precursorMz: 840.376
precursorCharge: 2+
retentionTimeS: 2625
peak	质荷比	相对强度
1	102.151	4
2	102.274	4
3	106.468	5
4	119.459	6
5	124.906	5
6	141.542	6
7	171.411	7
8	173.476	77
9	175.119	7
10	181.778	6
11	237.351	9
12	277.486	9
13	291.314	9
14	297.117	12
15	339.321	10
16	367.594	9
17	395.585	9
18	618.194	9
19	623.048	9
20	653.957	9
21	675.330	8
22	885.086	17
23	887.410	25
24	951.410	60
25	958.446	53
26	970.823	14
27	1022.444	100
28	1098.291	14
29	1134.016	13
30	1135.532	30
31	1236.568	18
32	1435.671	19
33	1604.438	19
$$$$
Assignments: y1 175.119, y5 675.330, y7 951.410, y8 1022.444, y9 1135.532, y10 1236.568, y7-CH4SO 887.410, y8-CH4SO 958.446, b3-H2O 297.117
Top hit: EANETLAEM(+15.99)EEELR
Match probability: 90%
Other contenders: none close
PTMs: oxidation on M9
Monoisotopic mass: 1678.7356 Da
Explained intensity: 51%
Taxon: Homo sapiens
Measured neutral mass: 1678.737 Da
Order taken from the database: E1-E4, E8-M9, E10-L13

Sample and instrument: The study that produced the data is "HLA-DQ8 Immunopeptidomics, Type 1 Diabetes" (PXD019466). organism=Homo sapiens. Sample conditions: material: B lymphoblastoid cells (EBV-transformed), HLA-DQ8 immunopurified peptides; extract: anti-HLA-DQ immunoaffinity, acid elution. Which protease was used? None; the peptides were measured undigested. The peptides were measured on Orbitrap Fusion.